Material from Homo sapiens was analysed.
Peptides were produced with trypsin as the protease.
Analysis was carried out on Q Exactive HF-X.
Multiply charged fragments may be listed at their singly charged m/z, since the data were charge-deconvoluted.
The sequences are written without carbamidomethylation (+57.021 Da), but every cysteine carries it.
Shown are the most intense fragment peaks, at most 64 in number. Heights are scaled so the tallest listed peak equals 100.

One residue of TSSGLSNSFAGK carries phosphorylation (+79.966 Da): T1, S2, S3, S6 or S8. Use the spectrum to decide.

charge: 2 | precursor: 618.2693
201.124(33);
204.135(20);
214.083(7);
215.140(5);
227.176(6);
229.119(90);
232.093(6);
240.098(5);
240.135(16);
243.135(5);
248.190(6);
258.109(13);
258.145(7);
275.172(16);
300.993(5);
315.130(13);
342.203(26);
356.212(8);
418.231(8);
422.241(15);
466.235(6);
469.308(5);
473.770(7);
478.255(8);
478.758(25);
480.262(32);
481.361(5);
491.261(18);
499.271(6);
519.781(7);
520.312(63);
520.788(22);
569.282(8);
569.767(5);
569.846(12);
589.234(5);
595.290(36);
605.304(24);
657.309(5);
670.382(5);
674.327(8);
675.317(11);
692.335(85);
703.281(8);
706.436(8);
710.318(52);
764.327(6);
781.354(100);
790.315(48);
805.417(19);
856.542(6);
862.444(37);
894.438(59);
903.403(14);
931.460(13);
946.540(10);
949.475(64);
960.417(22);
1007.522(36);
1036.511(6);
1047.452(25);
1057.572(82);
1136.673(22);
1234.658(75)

site: S8 | peptide: TSSGLSNS(ph)FAGK. The ions y5 at 589.234 and y6 at 703.281 fit S8 and not S6. The signal assigned to y7 at 790.315, y8 at 903.403 and y9 at 960.417 is compatible with S8 and not with S3. y7 at 790.315, y9 at 960.417 and y10 at 1047.452 can be matched with the modification on S8, but not with it on S2.

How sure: very high
Fragment annotation: 692.335 y7-H3PO4, 949.475 y10-H3PO4, 790.315 y7, 862.444 y9-H3PO4, 1047.452 y10, 605.304 y6-H3PO4, 960.417 y9, 204.135 y2, 805.417 y8-H3PO4, 491.261 y5-H3PO4, 275.172 y3, 422.241 y4, 903.403 y8, 258.109 b3-H2O, 315.130 b4-H2O, 703.281 y6, 569.282 prec-H3PO4(2+), 258.145 y3-NH3, 214.083 SSG-H2O internal, 1036.511 y11-H3PO4, 232.093 SSG internal, 589.234 y5